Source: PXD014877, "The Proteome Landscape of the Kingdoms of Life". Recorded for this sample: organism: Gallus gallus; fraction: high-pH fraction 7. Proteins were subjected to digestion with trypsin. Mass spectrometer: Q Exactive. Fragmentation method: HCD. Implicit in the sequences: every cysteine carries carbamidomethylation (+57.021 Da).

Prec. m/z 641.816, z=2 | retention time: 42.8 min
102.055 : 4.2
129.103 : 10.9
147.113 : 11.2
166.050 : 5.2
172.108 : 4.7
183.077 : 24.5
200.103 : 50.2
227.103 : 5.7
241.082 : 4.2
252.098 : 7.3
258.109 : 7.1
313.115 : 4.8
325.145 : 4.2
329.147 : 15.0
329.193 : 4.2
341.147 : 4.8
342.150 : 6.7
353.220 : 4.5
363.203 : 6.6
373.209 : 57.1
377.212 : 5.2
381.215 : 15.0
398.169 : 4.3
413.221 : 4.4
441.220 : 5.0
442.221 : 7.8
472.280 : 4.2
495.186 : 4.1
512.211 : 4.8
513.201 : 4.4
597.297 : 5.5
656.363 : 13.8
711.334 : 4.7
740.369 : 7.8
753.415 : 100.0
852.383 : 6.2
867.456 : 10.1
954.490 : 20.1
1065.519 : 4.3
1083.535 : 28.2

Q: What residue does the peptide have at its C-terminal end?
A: It is lysine (K).

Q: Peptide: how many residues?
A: 12 amino acid residues.

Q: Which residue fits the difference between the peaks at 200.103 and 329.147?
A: The observed gap, 129.044, agrees with the residue mass of glutamate (E), 129.043.

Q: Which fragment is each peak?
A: 147.113 (y_1 +K); 373.209 (y_3 +PE); 472.280 (y_4 +V); 656.363 (y_6 +PS); 753.415 (y_7 +P); 377.212 (y_7²⁺); 867.456 (y_8 +N); 954.490 (y_9 +S); 1083.535 (y_10 +E); 200.103 (b_2 +AQ); 329.147 (b_3 +E); 129.103 (y_1-H2O); 1065.519 (y_10-H2O); 597.297 (y_11-H2O²⁺); 183.077 (b_2-NH3); 398.169 (b_4-H2O); 512.211 (b_5-H2O); 172.108 (a_2); 227.103 (int PE); 258.109 (int QE); 381.215 (int PPSV); 102.055 (imm. E)

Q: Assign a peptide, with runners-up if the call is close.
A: AQESNPPSVPEK - 0.99